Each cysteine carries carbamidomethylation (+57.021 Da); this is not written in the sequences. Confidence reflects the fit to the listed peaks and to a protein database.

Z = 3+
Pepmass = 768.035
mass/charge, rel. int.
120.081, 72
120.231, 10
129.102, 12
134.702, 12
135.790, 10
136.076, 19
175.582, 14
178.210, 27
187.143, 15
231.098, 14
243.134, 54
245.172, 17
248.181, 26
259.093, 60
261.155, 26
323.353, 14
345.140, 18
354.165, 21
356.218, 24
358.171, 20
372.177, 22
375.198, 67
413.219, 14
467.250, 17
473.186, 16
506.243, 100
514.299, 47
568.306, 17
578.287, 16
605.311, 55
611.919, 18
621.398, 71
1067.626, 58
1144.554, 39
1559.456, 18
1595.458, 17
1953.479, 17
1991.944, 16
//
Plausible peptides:
- EELLTNETLDFTQYVMNNK (prob. 90%)
Modified residues: none
Theoretical neutral mass: 2301.0835 Da
Bonds covered: 7 of 18
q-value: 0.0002
Residues the ladder does not order: L4-D10, F11-Y14, N18-K19
Fragment assignments: y4 at 506.243; imm. F at 120.081; y3 at 375.198; b2 at 259.093; y5 at 605.311; int. EL at 243.134; y9 at 1144.554; y2 at 261.155; int. ELL at 356.218; b3 at 372.177; b3-18 at 354.165; y3-17 at 358.171; imm. Y at 136.076; int. TNE at 345.140; b4-18 at 467.250; b5-18 at 568.306; a2 at 231.098; y1-18 at 129.102

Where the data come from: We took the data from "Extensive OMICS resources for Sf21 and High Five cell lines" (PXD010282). The study covers Spodoptera frugiperda and Trichoplusia ni. Experimental condition: strain: High Five; material: cells; extract: tryptic peptides, high pH reversed-phase prefractionated; method: MaxQuant Andromeda peak list, HCD FTMS. Digestion enzyme: trypsin. Peaks come from MaxQuant's processed lists, in which most multiply charged fragments are given as 1+.